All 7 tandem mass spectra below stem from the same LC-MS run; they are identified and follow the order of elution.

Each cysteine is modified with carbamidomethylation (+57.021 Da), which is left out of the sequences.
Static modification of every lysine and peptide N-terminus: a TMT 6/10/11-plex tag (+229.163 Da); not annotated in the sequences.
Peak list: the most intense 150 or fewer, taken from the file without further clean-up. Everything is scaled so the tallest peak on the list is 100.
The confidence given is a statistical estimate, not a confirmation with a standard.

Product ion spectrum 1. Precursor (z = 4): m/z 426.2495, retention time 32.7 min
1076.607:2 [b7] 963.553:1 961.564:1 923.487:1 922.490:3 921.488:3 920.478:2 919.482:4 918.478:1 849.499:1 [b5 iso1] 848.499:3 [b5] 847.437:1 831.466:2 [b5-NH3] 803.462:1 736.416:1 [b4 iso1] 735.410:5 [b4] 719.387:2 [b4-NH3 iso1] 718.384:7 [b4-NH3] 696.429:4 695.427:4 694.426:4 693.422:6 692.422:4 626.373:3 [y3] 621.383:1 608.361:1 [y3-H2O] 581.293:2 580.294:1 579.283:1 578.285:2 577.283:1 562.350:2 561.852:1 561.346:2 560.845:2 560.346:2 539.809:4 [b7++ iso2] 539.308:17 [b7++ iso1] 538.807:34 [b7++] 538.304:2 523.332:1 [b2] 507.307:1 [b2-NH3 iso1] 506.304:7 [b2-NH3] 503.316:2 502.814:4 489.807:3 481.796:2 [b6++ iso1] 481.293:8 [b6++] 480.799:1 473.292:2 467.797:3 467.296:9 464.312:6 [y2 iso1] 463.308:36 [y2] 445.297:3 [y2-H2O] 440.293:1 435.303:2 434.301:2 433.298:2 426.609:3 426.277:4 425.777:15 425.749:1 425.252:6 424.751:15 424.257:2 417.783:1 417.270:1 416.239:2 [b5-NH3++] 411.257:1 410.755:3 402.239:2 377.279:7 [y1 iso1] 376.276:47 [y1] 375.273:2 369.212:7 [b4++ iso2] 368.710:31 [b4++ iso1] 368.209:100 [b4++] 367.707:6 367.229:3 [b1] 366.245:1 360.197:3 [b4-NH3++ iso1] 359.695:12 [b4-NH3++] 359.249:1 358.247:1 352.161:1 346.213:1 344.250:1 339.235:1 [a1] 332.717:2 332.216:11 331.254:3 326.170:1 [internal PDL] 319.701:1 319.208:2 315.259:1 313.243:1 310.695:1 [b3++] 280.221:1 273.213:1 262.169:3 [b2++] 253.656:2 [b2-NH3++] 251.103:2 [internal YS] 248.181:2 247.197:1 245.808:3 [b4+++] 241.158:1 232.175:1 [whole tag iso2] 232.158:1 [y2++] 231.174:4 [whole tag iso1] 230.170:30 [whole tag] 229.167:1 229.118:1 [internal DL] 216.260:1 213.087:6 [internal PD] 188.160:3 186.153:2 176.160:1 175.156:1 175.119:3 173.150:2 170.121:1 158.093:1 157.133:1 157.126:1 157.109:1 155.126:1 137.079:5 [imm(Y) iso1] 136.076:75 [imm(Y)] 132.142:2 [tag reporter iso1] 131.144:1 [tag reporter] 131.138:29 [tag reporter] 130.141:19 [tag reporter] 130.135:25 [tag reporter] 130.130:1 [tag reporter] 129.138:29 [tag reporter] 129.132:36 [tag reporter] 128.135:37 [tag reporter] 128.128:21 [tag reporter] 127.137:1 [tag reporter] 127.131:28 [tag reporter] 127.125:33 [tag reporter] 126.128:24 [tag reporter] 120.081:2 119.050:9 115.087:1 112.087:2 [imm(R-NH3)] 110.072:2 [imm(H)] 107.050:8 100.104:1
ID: HRPDLIDYSK
Confidence: 99%

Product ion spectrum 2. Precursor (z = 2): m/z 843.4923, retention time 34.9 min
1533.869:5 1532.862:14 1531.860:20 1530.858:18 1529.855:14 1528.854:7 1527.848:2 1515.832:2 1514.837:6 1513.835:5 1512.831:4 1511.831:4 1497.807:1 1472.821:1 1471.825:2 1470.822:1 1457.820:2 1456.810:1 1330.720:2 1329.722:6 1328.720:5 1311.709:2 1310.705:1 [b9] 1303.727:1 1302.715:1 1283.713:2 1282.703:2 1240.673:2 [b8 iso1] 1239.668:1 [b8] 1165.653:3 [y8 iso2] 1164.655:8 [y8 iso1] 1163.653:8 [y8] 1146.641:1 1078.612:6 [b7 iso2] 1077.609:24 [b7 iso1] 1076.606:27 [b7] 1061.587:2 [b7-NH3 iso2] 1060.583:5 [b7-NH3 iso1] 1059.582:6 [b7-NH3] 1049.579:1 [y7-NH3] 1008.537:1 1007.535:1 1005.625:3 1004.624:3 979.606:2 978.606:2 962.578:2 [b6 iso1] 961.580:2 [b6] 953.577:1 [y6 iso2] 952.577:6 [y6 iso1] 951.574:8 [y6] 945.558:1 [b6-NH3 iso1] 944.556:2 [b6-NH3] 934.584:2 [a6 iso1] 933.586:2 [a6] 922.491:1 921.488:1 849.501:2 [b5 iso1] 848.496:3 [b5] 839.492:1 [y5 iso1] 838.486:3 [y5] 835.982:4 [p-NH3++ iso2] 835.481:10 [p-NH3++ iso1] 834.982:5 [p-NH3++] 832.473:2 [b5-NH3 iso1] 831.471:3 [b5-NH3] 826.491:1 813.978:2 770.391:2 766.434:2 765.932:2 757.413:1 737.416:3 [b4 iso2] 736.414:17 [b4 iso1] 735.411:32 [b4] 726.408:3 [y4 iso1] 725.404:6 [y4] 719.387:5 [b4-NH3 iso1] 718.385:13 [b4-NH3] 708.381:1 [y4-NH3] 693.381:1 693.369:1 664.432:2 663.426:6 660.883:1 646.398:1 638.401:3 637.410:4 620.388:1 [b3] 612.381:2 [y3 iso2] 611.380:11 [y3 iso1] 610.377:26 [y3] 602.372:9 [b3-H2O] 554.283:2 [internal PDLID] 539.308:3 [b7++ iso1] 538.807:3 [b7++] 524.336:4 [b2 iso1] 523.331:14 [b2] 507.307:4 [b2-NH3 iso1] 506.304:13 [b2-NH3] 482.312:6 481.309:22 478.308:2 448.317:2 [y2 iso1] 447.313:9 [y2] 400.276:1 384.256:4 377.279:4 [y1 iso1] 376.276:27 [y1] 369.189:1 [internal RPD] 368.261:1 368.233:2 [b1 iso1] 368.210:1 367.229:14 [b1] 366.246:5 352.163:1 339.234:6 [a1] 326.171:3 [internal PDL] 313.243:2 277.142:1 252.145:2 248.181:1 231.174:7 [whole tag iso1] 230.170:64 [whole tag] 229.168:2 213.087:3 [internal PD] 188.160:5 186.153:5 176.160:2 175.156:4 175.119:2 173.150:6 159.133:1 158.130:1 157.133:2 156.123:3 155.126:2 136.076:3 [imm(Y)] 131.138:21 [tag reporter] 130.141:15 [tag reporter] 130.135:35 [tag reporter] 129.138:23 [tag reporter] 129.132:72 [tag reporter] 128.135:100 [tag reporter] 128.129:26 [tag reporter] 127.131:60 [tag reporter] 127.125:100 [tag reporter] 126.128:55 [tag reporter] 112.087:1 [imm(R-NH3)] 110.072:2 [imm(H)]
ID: HRPDLIDYAK
Confidence: 99%

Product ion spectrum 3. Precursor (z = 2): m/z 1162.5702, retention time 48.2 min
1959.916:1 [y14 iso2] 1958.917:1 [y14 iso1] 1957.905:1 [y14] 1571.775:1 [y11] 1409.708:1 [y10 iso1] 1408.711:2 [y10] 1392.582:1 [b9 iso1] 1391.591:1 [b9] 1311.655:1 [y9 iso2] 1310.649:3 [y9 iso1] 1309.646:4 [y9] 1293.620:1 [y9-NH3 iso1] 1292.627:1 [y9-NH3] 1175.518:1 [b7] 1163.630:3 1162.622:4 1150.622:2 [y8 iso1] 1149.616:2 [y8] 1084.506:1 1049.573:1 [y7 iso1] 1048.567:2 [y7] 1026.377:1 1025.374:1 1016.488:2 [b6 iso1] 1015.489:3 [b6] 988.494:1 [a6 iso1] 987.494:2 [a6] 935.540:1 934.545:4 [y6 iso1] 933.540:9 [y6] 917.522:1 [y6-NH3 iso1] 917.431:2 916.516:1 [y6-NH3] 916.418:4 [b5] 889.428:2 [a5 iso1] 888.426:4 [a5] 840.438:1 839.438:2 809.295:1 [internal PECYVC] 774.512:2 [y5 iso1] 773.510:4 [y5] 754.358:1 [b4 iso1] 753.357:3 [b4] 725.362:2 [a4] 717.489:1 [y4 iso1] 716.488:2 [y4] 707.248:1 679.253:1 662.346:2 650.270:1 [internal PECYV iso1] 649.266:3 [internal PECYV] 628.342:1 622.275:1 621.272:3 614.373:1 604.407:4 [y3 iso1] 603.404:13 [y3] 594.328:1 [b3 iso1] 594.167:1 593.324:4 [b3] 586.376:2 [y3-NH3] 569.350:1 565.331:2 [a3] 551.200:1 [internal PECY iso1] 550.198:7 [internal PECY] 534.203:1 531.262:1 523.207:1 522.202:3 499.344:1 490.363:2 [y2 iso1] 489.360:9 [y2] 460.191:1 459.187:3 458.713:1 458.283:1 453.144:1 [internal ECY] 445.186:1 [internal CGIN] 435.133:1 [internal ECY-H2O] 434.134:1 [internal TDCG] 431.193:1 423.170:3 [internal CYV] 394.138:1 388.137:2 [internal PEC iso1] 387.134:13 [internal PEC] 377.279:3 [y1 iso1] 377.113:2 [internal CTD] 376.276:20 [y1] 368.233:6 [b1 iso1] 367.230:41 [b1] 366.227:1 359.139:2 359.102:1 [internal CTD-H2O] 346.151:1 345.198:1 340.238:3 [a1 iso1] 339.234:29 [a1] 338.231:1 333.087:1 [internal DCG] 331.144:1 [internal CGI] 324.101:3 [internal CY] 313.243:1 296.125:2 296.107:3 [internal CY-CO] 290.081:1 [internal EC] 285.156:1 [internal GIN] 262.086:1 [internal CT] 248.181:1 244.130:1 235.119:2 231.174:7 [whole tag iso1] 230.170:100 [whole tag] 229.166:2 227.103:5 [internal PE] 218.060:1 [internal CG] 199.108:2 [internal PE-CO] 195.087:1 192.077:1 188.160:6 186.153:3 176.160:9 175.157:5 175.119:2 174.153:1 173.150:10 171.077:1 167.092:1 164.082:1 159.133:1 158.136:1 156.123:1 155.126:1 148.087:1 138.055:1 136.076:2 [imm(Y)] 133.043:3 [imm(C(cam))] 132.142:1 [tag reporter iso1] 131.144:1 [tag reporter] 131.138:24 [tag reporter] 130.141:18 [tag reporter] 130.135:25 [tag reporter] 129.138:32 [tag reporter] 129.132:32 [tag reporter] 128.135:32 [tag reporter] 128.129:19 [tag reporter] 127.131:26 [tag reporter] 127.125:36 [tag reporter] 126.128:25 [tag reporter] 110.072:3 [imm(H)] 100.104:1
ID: HPECYVCTDCGINLK
Confidence: 99%

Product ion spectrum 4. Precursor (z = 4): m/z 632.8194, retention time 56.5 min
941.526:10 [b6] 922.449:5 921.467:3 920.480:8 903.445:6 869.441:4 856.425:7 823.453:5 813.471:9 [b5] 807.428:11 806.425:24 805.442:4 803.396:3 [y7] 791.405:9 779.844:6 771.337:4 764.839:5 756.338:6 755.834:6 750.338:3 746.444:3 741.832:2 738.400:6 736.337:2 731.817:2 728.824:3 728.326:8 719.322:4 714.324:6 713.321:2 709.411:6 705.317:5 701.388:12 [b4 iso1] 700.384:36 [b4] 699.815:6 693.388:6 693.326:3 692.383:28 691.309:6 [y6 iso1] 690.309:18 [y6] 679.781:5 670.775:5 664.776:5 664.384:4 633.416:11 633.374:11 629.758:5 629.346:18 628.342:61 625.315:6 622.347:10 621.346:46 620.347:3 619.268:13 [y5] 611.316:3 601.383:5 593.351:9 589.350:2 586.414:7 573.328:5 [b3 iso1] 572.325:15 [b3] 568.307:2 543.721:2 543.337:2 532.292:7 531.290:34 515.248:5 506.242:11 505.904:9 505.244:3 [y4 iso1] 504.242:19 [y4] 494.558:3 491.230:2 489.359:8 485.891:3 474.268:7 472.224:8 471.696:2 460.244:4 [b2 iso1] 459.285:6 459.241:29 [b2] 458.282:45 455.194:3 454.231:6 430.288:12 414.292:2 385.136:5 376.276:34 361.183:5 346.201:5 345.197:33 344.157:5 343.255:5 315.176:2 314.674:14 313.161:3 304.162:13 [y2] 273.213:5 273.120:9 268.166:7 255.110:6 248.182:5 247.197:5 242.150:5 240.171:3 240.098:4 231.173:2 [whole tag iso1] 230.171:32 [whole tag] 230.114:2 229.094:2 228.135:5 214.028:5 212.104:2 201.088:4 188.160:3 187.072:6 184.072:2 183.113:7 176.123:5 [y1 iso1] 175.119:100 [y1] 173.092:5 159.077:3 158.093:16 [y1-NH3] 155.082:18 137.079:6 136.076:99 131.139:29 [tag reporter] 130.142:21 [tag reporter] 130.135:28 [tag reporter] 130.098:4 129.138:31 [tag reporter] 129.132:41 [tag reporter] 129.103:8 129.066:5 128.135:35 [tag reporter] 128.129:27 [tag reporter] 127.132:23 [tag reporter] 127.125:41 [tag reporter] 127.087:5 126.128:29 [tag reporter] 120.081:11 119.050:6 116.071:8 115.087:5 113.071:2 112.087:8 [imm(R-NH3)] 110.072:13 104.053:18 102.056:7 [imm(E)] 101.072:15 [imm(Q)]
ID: NDLQLQVQAEQDNLADAEER
Confidence: 98%

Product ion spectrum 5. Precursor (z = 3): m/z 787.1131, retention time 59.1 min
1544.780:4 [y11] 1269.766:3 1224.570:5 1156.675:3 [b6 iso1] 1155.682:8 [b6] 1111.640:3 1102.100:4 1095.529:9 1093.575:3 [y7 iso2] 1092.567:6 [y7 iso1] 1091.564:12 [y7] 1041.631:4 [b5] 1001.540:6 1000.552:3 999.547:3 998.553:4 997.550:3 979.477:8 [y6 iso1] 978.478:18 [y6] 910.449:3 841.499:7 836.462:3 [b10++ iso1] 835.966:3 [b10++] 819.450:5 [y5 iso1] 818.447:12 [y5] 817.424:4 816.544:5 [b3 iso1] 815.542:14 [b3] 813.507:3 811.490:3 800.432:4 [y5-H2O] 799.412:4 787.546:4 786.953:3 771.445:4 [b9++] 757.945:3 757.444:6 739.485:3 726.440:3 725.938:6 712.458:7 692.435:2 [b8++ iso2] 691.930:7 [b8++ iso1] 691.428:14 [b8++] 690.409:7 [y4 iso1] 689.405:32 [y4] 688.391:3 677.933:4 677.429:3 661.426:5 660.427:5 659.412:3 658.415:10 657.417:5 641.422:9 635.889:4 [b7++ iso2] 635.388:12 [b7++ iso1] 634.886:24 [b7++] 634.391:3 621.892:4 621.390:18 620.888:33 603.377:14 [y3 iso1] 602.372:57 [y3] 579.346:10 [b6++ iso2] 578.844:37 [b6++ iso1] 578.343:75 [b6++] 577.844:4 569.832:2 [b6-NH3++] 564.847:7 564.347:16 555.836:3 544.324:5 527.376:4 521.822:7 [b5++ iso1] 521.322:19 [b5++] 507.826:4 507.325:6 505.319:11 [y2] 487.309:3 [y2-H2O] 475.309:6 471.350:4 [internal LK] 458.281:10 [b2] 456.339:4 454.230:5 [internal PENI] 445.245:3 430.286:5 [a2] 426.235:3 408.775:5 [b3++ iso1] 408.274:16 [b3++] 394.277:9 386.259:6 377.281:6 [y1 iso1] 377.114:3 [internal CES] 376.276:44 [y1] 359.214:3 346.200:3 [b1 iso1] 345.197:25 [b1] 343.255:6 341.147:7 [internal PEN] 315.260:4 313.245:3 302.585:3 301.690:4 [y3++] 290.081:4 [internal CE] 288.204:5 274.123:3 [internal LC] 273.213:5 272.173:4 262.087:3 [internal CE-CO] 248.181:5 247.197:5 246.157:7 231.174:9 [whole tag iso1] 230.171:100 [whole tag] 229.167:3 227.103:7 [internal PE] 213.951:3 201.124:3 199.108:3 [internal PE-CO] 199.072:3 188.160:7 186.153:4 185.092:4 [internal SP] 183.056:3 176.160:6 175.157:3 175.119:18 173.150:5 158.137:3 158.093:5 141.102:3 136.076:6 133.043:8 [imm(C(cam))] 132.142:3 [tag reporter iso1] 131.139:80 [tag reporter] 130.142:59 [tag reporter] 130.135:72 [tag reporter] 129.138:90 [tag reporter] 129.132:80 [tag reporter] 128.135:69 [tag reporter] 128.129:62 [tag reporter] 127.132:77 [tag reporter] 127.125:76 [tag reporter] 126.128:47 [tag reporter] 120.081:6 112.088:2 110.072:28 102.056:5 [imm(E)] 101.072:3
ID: DLKPENILCESPEK
Confidence: 99%
Likely interfering peptide: LLANAECHEGQSVCFEIR [z=3] - y1 175.12, y2 288.20, b2 456.34, b3 527.38, b4 641.42, b5 712.46, b6 841.50, y7 910.45, y9 1095.53, y10 1224.57

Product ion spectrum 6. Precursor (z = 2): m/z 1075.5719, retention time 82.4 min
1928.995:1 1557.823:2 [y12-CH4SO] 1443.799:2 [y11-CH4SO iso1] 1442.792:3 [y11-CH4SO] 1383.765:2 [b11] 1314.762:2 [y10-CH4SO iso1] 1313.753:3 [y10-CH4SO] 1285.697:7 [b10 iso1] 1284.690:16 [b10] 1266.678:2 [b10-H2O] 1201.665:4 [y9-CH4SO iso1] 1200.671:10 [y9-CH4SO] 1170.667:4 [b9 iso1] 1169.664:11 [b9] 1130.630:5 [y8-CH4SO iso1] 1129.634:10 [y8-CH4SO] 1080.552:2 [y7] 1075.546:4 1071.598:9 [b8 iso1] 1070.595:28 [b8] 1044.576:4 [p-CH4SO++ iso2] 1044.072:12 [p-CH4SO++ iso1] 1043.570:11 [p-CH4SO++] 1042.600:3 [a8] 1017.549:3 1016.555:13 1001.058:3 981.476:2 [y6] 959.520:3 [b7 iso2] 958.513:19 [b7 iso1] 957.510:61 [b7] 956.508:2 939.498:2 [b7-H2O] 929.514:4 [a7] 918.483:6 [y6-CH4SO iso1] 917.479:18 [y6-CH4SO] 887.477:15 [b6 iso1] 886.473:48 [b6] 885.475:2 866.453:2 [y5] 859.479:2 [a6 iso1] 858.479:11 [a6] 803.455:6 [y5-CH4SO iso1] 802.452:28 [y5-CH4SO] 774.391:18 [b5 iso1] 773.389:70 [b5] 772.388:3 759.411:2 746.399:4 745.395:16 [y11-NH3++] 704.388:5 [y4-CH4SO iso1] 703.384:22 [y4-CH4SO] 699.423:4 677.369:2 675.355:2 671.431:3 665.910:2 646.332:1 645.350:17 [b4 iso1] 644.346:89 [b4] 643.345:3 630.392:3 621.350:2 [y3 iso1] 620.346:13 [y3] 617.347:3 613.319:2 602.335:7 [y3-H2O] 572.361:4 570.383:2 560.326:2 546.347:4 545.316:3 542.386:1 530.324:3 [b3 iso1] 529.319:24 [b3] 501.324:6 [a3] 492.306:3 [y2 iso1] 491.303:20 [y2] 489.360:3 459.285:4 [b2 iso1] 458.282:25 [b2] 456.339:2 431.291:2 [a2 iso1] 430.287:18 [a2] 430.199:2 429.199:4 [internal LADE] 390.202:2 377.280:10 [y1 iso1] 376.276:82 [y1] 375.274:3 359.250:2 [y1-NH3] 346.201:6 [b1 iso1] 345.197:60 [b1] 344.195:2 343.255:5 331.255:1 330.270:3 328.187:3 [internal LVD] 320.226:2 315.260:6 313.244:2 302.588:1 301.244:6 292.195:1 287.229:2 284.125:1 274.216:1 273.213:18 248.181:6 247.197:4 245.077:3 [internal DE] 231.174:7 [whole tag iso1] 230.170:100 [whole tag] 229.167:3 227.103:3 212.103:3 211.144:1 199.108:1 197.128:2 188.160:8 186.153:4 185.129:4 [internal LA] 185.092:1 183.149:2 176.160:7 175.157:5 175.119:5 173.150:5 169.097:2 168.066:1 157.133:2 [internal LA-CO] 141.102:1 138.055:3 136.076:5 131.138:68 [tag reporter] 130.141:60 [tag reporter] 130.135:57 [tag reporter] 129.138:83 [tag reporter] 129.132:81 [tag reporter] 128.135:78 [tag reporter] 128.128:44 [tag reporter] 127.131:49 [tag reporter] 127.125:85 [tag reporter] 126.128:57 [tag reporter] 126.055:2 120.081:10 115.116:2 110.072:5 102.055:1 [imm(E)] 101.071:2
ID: DLADELALVDVM[Oxidation]EDK
Confidence: 99%

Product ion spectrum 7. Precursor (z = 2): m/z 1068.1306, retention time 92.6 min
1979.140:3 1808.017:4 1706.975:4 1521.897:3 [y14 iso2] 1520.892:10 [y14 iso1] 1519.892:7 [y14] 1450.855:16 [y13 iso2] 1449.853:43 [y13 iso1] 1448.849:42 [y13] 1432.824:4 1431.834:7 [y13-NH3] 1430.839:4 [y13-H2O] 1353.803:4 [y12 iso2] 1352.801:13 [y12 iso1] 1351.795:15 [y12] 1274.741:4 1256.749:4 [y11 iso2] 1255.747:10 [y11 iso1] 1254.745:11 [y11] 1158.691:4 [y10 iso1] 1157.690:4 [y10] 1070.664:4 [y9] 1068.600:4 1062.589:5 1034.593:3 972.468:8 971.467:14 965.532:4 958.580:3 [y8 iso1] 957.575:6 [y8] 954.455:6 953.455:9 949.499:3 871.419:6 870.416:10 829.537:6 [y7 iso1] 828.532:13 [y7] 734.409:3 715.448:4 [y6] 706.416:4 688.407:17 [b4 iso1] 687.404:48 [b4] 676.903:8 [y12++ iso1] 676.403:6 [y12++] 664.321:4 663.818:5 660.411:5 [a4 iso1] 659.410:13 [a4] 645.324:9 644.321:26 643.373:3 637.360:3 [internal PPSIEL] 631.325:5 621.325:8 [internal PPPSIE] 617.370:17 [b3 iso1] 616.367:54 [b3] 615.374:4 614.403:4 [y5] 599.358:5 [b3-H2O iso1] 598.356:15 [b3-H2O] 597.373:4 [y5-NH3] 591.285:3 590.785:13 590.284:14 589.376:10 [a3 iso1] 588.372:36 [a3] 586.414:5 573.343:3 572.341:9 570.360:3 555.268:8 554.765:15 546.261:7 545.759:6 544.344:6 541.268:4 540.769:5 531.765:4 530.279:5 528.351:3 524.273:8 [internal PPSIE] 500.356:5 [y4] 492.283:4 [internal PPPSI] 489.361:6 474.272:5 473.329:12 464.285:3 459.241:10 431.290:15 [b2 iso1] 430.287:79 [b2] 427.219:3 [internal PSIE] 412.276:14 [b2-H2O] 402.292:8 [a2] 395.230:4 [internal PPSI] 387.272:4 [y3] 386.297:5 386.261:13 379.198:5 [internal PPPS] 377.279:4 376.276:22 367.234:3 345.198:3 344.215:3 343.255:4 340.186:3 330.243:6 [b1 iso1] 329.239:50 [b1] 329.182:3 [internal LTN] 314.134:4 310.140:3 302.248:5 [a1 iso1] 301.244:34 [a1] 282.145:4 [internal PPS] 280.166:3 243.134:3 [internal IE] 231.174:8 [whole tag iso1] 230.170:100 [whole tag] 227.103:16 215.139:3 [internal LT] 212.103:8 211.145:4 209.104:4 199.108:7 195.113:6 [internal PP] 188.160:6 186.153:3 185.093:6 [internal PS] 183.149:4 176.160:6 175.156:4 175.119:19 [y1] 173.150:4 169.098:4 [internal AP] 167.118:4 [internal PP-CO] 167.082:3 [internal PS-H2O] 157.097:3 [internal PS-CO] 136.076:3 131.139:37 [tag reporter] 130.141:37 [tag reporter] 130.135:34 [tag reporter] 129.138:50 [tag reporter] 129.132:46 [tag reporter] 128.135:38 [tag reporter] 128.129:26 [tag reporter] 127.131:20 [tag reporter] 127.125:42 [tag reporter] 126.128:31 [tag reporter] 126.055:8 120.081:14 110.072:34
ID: VTWAPPPSIELTNLLVR
Confidence: 99%

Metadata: Organism: Mus musculus. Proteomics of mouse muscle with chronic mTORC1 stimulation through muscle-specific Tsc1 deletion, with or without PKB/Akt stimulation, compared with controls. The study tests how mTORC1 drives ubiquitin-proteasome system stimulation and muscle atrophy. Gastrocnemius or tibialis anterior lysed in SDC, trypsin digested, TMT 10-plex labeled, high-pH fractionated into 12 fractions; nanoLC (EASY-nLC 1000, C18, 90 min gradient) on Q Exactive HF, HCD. Sample conditions: material: skeletal muscle. The sample was digested using trypsin. The mass spectrometer was Q Exactive HF.